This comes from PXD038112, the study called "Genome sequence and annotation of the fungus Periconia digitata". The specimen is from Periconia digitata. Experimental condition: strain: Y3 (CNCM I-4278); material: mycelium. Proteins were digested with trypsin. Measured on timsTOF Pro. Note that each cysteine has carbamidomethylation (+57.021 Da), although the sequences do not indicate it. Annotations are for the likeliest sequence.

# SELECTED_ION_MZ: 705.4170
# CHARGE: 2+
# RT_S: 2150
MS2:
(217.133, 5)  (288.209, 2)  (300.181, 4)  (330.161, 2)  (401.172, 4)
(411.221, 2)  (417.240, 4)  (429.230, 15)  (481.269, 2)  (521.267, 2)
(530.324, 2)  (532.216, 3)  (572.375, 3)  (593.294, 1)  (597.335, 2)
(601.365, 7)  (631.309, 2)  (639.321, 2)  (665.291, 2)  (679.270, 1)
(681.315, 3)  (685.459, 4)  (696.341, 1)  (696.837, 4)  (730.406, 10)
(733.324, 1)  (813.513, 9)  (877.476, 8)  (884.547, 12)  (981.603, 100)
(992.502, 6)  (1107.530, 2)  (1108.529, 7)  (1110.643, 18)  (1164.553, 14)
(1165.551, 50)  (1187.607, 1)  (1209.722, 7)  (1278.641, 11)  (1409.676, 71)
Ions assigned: y_6+ = 572.375, y_7+ = 685.459, y_9+ = 813.513, y_10+ = 884.547, y_11+ = 981.603, y_12+ = 1110.643, y_13+ = 1209.722, b_4+ = 429.230, b_6+ = 597.335, b_4-H2O+ = 411.221
ID: SIVEPAGALALAGLK
Match probability: 99%
Mods: none | Chemical formula: C64H112N16O19 | Mass error: -6.7 ppm | Explained intensity: 42% | Bonds covered: 7 of 14 | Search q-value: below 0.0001 | From protein: Threonine dehydratase (PDIGIT_LOCUS9189, A0A9W4UI29) | Location: 336-350 | Taxon: Periconia digitata
Likely interfering peptide: MIGDDFEALELR, 2+, precursor 704.84. Ions: y_3+ = 417.240, y_4+ = 530.324, y_5+ = 601.365, b_6+ = 679.270, y_6+ = 730.406, y_7+ = 877.476, y_8+ = 992.502, y_9+ = 1107.530, y_10+ = 1164.553